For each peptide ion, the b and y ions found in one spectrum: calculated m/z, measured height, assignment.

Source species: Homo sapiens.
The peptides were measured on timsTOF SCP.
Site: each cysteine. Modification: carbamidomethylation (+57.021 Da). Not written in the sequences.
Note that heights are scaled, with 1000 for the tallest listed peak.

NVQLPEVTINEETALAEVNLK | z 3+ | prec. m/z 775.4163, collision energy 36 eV
<peaks>
    342.177:1000 b3
    665.846:749 y12++
    786.472:689 y7
    673.388:636 y6
    1108.600:616 b10
    681.357:563 b6
    935.494:483 y17++
    374.240:464 y3
    958.557:450 y9
    602.351:377 y5
    455.261:371 b4
    780.425:344 b7
    994.557:311 b9
    473.308:285 y4
</peaks>

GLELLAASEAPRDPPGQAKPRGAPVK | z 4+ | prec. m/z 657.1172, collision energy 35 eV
<peaks>
    300.155:1000 b3
    1050.569:809 y21++
    1015.051:791 y20++
    603.359:772 y12++
    526.324:719 b5
    413.239:659 b4
    979.532:533 y19++
    835.976:503 y16++
    554.833:479 y11++
    462.293:473 y9++
    668.398:473 b7
    627.394:431 y6
    724.446:383 y7
    651.886:317 y13++
    597.361:311 b6
    414.271:299 y4
    526.322:234 y10++
    1108.659:180 y11
    852.541:150 y8
</peaks>

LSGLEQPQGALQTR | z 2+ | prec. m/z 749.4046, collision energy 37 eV
<peaks>
    870.479:1000 y8
    517.309:986 y4
    628.330:663 b6
    500.271:556 b5
    998.538:476 y9
    645.368:451 y6
    853.441:433 b8
    371.229:387 b4
    258.145:303 b3
    981.500:296 b10
    588.346:255 y5
    276.167:241 y2
    1127.580:241 y10
    404.225:225 y3
    773.426:169 y7
    1222.643:150 b12
    1384.718:150 y13
    910.463:144 b9
    1297.686:123 y12
    725.383:121 b7
    1240.664:100 y11
</peaks>

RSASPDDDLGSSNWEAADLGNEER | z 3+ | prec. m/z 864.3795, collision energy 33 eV
<peaks>
    547.247:1000 y4
    645.291:988 y11++
    604.269:925 y5
    744.821:867 b14++
    702.313:786 y12++
    651.781:659 b13++
    844.861:642 b16++
    937.893:589 b18++
    507.728:561 b10++
    994.435:561 b19++
    1103.496:561 y10
    957.427:549 b9
    1014.449:538 b10
    487.731:515 y9++
    880.380:515 b17++
    809.342:497 b15++
    433.204:457 y3
    903.417:457 y8
    817.856:416 y15++
    974.454:387 y9
    717.353:370 y6
    832.380:370 y7
    844.343:295 b8
    1302.556:220 b13
    402.210:168 b4
    1188.513:133 b12
    1289.576:116 y11
</peaks>

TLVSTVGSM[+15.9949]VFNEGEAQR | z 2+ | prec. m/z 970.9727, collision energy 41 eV
<peaks>
    502.287:1000 b5
    1439.658:682 y13
    601.356:563 b6
    374.215:318 y3
    560.279:264 y5
    1196.536:200 y10
</peaks>

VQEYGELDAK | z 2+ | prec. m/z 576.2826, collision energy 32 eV
<peaks>
    632.325:1000 y6
    218.150:454 y2
    333.177:411 y3
    795.388:399 y7
    924.431:354 y8
    446.261:349 y4
    575.304:282 y5
    357.177:254 b3
    228.134:252 b2
    1052.490:152 y9
    706.304:145 b6
    577.262:100 b5
</peaks>

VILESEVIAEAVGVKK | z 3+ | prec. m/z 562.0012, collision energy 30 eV
<peaks>
    571.843:1000 y11++
    401.245:803 y8++
    792.964:754 y15++
    542.318:623 b5
    455.286:606 b4
    601.403:606 y6
    1013.635:369 y10
    914.567:344 y9
</peaks>

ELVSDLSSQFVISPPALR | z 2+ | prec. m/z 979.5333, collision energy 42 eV
<peaks>
    640.378:1000 y6
    553.346:868 y5
    429.234:828 b4
    744.377:742 b7
    544.261:609 b5
    1214.689:603 y11
    288.203:589 y2
    852.530:576 y8
    999.599:576 y9
    657.345:563 b6
    959.468:530 b9
    1205.605:457 b11
    753.462:424 y7
</peaks>

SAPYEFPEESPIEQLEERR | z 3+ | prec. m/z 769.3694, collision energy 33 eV
<peaks>
    806.402:1000 y13++
    944.458:769 y15++
    1074.516:742 y17++
    415.728:680 y6++
    792.356:667 b7
    695.304:599 b6
    879.936:538 y14++
    548.235:503 b5
    256.129:476 b3
    1025.990:435 y16++
    830.448:292 y6
</peaks>